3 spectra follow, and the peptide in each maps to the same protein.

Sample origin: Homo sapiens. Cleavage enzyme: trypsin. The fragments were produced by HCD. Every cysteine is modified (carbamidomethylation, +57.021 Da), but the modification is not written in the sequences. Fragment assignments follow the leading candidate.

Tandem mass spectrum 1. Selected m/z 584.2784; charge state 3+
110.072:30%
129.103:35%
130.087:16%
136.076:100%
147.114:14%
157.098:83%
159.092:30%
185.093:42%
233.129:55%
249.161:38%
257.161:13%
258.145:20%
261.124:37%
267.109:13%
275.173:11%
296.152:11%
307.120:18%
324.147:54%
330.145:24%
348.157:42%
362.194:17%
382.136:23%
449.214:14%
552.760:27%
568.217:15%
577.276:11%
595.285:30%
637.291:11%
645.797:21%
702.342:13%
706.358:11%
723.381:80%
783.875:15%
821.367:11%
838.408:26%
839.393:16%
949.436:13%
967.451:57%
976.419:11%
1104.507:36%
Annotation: y(1) (147.11) | y(2) (275.17) | y(5) (723.38) | y(5)++ (362.19) | y(6) (838.41) | y(7) (967.45) | y(8) (1104.51) | y(8)++ (552.76) | y(9)++ (645.80) | y(10)++ (702.34) | y(11)++ (783.88) | b(2) (185.09) | b(3) (348.16) | y(1)-H2O (129.10) | y(1)-NH3 (130.09) | y(2)-H2O (257.16) | y(2)-NH3 (258.15) | y(5)-NH3 (706.36) | y(7)-H2O (949.44) | y(9)-NH3++ (637.29) | b(3)-H2O (330.15) | a(2) (157.10) | internal PY-CO (233.13) | internal PY (261.12) | internal HE (267.11) | internal WH-CO (296.15) | internal WH (324.15) | internal HED (382.14) | internal YRE (449.21) | internal WHED (568.22) | internal YREQ (577.28) | imm H (110.07) | imm Y (136.08) | imm W (159.09)
Best hit: SPYIWHEDYREQK, secure

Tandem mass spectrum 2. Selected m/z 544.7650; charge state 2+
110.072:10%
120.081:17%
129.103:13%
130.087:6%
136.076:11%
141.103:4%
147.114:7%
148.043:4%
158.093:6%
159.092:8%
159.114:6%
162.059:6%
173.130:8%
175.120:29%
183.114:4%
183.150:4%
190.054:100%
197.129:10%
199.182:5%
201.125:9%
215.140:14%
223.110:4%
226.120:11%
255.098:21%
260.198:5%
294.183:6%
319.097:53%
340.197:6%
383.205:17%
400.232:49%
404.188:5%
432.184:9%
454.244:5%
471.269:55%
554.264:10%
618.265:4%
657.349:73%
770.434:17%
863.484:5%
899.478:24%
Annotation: y(1) (175.12) | y(3) (400.23) | y(4) (471.27) | y(5) (657.35) | y(6) (770.43) | y(7) (899.48) | b(1) (190.05) | b(2) (319.10) | b(3) (432.18) | b(4) (618.27) | y(1)-NH3 (158.09) | y(3)-NH3 (383.21) | y(4)-NH3 (454.24) | b(2)-CH4SO (255.10) | b(4)-CH4SO (554.26) | a(1) (162.06) | a(3) (404.19) | internal PQ (226.12) | imm W (159.09)
Best hit: (ac)-M(ox)ELWAPQR, secure

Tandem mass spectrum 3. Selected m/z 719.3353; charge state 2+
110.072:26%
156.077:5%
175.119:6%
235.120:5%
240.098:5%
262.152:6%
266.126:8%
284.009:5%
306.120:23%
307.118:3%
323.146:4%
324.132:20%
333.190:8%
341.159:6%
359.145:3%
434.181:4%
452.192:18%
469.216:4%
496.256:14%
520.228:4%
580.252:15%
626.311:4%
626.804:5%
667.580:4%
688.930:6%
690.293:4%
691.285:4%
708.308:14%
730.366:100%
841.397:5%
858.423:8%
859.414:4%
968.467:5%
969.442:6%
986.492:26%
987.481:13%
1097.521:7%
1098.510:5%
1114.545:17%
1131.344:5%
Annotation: y(1) (175.12) | y(2) (262.15) | y(3) (333.19) | y(4) (496.26) | y(6) (730.37) | y(7) (858.42) | y(8) (986.49) | y(9) (1114.55) | y(10)++ (626.31) | b(3) (324.13) | b(4) (452.19) | b(5) (580.25) | b(6) (708.31) | y(7)-NH3 (841.40) | y(8)-H2O (968.47) | y(9)-NH3 (1097.52) | b(3)-H2O (306.12) | b(4)-H2O (434.18) | b(6)-H2O (690.29) | b(6)-NH3 (691.29) | internal PH (235.12) | internal HQ (266.13) | imm H (110.07)
Best hit: ADHQQQPHYASR, secure

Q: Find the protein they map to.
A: Protein transport protein Sec16B (SEC16B, Q96JE7).

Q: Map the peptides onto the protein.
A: MELWAPQR (1-8), ADHQQQPHYASR (64-75), SPYIWHEDYREQK (143-155).

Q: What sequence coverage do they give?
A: 3% of the protein: 33 of 1060 residues.